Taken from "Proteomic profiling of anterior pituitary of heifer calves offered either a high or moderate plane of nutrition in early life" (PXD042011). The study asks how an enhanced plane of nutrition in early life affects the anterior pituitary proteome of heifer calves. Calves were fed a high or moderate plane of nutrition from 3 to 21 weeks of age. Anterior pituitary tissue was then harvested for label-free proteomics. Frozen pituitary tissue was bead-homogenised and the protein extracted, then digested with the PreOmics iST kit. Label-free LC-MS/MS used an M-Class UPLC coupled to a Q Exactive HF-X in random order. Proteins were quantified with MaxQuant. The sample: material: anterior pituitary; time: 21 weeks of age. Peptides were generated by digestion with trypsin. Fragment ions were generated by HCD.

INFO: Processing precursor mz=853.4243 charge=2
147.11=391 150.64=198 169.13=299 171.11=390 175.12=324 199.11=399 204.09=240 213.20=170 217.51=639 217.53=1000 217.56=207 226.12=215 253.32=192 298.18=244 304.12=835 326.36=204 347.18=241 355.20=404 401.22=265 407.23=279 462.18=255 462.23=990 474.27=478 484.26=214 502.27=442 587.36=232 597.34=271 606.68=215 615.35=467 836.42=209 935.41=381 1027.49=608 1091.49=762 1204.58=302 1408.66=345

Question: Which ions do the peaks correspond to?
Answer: 147.11: y1 +K; 462.23: y4 +PM(ox)A; 935.41: y9; 1091.49: y11 +GV; 1204.58: y12 +I; 1408.66: y14 +GF; 199.11: b2 +TP; 298.18: b3 +V; 355.20: b4 +G; 502.27: b5 +F; 615.35: b6 +I; 484.26: b5-H2O; 597.34: b6-H2O; 171.11: a2; 474.27: a5; 401.22: int(PVGF)

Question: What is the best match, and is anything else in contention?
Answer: TPVGFIGVGNMGNPM(ox)AK
Confidence: very likely, 95%

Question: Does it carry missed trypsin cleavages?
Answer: None present.

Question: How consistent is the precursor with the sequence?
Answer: Error in ppm: +0.8 (calculated m/z 853.4237).